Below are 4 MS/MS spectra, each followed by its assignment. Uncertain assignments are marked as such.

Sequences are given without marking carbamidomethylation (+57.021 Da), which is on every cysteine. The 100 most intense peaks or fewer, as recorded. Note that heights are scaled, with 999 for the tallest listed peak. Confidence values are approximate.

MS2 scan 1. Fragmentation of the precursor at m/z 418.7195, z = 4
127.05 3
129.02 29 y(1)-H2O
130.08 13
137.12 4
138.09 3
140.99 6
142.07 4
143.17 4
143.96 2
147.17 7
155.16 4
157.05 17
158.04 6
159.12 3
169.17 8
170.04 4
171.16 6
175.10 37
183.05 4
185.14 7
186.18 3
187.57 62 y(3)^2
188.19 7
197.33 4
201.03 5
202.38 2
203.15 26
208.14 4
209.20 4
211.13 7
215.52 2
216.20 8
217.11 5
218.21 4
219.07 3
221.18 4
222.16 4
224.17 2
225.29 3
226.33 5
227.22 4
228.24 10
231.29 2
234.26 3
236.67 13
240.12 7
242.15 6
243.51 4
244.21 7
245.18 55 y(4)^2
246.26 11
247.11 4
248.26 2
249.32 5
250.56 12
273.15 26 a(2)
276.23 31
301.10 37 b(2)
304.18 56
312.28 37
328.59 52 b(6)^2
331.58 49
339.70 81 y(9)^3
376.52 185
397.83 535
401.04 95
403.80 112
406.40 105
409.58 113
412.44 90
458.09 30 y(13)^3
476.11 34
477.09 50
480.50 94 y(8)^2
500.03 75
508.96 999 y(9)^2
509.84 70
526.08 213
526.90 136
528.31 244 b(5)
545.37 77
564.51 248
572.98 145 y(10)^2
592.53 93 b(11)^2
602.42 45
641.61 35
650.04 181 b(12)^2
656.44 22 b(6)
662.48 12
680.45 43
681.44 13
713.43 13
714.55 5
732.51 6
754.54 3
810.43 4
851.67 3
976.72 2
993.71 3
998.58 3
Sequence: HYGGLQGLNKDDARK - fairly high
Formula: C71H114N24O23 | Source protein: 2,3-bisphosphoglycerate-dependent phosphoglycerate mutase (gpmA, A6QJQ5) | Taxon: Staphylococcus aureus

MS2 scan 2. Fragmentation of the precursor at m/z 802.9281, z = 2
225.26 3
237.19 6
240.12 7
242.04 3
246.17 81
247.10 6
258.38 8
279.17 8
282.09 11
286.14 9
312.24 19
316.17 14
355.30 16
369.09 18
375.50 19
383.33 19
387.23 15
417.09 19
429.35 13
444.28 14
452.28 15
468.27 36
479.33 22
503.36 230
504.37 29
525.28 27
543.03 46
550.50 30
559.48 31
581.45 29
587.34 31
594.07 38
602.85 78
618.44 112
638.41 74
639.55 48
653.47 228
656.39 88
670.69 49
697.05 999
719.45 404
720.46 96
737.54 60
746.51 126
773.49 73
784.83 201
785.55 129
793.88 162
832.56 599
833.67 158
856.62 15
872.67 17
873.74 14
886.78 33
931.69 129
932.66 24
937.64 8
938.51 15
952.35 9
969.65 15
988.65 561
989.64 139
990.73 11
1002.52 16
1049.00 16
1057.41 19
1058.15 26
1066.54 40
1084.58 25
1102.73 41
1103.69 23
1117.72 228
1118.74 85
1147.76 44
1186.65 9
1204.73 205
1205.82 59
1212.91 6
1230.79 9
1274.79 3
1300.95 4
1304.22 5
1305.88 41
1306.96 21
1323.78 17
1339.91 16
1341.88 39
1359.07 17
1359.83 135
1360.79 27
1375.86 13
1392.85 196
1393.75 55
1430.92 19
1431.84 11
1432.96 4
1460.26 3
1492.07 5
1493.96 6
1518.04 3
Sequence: unknown

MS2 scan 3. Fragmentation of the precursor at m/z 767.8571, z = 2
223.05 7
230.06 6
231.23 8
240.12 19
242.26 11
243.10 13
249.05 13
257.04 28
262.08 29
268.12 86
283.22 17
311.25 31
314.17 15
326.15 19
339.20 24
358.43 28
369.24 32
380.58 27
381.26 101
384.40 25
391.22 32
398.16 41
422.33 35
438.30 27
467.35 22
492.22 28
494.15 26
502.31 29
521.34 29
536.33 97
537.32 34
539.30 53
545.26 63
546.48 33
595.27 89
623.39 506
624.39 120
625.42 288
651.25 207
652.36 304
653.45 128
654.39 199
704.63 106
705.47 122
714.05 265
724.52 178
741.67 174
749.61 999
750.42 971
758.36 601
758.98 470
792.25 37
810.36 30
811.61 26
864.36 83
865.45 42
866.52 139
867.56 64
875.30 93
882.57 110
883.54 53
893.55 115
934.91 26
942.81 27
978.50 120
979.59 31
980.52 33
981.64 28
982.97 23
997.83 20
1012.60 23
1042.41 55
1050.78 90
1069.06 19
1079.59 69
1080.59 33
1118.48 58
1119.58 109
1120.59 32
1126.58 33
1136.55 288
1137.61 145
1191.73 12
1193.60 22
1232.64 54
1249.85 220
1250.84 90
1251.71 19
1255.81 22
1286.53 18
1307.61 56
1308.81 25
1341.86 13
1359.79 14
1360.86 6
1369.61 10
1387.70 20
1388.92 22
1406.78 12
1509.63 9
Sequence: no peptide assigned

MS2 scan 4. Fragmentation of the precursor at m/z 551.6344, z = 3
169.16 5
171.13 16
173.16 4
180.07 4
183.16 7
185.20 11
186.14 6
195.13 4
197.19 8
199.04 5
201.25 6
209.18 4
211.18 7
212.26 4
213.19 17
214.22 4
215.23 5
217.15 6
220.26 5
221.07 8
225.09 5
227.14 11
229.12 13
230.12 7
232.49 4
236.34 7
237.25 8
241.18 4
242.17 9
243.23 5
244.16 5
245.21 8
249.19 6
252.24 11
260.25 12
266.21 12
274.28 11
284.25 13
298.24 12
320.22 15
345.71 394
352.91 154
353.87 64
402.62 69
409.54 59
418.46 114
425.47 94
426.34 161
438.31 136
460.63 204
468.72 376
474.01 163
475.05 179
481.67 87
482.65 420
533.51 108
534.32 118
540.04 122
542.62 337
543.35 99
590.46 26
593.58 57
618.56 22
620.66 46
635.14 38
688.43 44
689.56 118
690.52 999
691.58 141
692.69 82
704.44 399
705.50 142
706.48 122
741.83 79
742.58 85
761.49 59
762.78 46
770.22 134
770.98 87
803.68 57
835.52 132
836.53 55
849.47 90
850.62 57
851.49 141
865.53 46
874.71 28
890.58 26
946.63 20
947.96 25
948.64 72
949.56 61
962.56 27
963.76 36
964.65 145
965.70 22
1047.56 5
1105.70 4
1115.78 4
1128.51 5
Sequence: no reliable match

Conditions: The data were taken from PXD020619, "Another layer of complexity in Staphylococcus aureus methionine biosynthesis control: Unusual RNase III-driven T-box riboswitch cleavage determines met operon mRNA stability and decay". Organism: Staphylococcus aureus subsp. aureus str. Newman. Enzymatic digestion was performed using trypsin. The fragment scans are low resolution (about ±0.5 m/z).